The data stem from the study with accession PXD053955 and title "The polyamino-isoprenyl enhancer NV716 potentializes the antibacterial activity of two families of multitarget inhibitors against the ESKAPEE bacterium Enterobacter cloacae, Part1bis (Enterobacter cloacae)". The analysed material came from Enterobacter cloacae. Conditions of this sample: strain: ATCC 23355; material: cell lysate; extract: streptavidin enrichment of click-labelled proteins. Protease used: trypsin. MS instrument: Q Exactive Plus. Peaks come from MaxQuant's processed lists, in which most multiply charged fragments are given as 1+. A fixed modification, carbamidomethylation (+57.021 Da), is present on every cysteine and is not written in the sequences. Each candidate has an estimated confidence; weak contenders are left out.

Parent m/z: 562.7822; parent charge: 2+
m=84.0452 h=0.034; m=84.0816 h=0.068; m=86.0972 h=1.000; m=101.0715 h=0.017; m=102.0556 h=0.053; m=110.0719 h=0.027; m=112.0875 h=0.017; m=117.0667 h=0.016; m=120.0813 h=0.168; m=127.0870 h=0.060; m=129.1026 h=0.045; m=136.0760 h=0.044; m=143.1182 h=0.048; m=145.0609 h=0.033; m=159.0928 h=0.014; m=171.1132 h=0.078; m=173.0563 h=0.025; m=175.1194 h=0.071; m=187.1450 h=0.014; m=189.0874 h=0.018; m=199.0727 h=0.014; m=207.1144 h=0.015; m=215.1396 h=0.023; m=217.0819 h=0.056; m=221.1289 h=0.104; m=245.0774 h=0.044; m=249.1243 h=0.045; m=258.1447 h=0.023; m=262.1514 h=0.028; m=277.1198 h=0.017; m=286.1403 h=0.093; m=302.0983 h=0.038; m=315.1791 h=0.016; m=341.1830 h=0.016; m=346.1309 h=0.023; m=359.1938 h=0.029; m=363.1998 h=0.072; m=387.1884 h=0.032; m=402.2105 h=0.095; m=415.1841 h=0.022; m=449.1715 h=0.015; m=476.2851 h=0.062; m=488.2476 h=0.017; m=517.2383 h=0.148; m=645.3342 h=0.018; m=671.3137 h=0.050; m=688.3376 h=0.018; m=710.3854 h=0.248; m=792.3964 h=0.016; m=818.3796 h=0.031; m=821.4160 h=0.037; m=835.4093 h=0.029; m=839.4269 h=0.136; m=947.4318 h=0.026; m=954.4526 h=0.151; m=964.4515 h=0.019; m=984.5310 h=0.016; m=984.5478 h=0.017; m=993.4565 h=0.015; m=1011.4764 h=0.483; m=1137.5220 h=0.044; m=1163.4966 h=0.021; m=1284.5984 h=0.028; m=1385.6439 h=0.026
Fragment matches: E-H2O immonium (84.0452), L/I immonium (86.0972), E immonium (102.0556), R-NH3 immonium (112.0875), F immonium (120.0813), a2 (143.1182), int(GD-CO) (145.0609), b2 (171.1132), int(GD) (173.0563), y1 (175.1194), int(IT-CO) (187.1450), int(TS) (189.0874), int(IT) (215.1396), int(DE-CO) (217.0819), int(DE) (245.0774), int(EF-CO) (249.1243), a3 (258.1447), y2 (262.1514), int(EF) (277.1198), b3 (286.1403), int(GDE) (302.0983), y3 (363.1998), a4 (387.1884), b4 (415.1841), int(GDEF) (449.1715), y4 (476.2851), y6 (710.3854), y7-H2O (821.4160), y7 (839.4269), y8 (954.4526), y9 (1011.4764)
Best match: IGDEFSITSR
Chance of being right: 99%
Chemical formula: C48H77N13O18
Mass error: -1.0 ppm
Matched intensity: 74%
Cleavages seen: 8 of 9
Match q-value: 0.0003
Protein: UDP-3-O-(3-hydroxymyristoyl)glucosamine N-acyltransferase (HWQ14_04560, A0A7H8UNY7)
Taxon: Enterobacter cloacae
Precursor neutral mass: 1123.550 Da
Order taken from the database: F5-S6